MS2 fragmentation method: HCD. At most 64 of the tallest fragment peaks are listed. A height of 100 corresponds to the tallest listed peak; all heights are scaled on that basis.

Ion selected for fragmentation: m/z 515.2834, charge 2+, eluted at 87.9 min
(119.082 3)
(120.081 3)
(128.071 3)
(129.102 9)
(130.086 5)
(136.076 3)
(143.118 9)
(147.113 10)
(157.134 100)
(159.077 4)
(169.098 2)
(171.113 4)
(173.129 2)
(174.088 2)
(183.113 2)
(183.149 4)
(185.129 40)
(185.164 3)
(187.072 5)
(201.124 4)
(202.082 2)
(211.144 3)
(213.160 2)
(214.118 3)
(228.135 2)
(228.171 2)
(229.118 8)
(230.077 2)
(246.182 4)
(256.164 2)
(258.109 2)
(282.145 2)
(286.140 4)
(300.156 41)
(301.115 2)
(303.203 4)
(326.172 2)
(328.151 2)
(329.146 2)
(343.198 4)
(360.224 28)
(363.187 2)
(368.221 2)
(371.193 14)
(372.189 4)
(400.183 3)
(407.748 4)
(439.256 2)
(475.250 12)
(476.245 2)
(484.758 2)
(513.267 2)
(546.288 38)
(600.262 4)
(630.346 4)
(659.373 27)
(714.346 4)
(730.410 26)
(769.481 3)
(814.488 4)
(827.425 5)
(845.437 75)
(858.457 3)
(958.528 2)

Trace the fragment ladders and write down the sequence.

The 2+ precursor at m/z 515.2834 corresponds to a neutral mass of 1028.552 Da.

The y series is read from the C-terminus and starts from water plus a proton (19.018):
y1 147.113: +128.095 = K
y2 246.182: +99.069 = V
y3 303.203: +57.021 = G
y4 360.224: +57.021 = G
y5 475.250: +115.026 = D
y6 546.288: +71.038 = A
y7 659.373: +113.085 = L/I
y8 730.410: +71.037 = A
y9 845.437: +115.027 = D
y10 958.528: +113.091 = L/I
The last y ion falls 71.03 short of MH+, which corresponds to A

b series (read from the N-terminus; start 1.007, a proton):
b2 185.129: +184.122 = a mass that would fit A + L/I
b3 300.156: +115.027 = D
b4 371.193: +71.037 = A

Spectrum assigned to ALDALADGGVK (calc. 1028.550 Da). The mass differences alone cannot distinguish L from I.

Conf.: 99%
Identified fragments:
y1-H2O+: 129.102
y1-NH3+: 130.086
y1+: 147.113
a2+: 157.134
int DA-CO: 159.077
b2+: 185.129
int DA: 187.072
int LD-CO: 201.124
int GGV: 214.118
y2-H2O+: 228.171
int LD: 229.118
int DGG: 230.077
y2+: 246.182
int ALA: 256.164
b3-H2O+: 282.145
b3+: 300.156
int ADGG: 301.115
y3+: 303.203
int DGGV: 329.146
y4-NH3+: 343.198
y4+: 360.224
b4+: 371.193
y5+: 475.250
y6+: 546.288
y7+: 659.373
y8+: 730.410
y9-H2O+: 827.425
y9+: 845.437
y10+: 958.528